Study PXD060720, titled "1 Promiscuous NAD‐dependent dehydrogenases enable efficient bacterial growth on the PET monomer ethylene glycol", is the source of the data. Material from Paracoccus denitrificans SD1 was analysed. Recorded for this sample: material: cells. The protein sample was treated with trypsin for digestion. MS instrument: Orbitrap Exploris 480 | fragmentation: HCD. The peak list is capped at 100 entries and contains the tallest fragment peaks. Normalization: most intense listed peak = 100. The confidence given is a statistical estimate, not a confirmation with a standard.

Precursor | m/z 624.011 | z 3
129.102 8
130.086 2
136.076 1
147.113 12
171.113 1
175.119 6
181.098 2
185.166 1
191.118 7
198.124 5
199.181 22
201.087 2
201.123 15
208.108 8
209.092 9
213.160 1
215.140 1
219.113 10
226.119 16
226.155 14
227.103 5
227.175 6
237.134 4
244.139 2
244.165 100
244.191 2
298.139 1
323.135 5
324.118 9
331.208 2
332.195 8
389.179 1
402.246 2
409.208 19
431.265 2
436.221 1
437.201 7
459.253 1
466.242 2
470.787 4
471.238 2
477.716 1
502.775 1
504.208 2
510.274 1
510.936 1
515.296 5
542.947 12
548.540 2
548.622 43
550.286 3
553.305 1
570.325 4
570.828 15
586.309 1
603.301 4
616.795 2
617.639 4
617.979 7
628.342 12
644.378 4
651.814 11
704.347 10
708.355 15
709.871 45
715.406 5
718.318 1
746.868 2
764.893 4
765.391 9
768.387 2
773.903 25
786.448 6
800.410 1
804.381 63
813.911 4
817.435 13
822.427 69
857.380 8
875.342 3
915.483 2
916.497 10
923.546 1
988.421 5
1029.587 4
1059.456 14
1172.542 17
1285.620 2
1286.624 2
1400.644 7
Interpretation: ILPQYDAELTRPVAQR (prob. 99%)
Modified residues: none; Molecular formula: C83H136N24O25; Calculated mass: 1869.0108 Da; Intensity explained: 33%; Backbone bonds with an ion: 7 of 15; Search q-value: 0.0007; Species: Paracoccus denitrificans; Order not fixed by the main ion series: A7-E8, L9-Q15
Peak annotations: 136.076 immonium Y, 175.119 y1, 199.181 a2, 227.175 b2, 389.179 int(PQY), 470.787 y8²⁺, 504.208 int(PQYD), 548.622 y14³⁺, 553.305 y5-NH3, 570.828 y10²⁺, 628.342 y11²⁺, 709.871 y12²⁺, 764.893 y13-H2O²⁺, 765.391 y13-NH3²⁺, 773.903 y13²⁺, 813.911 y14-NH3²⁺, 822.427 y14²⁺, 923.546 y8-NH3
Probably mixed in: HVYAVGDDPEAAELAGVR/3 at m/z 623.64, with 237.134 b2, 331.208 y3, 402.246 y4, 471.238 b4, 715.406 y7, 786.448 y8, 857.380 b8, 915.483 y9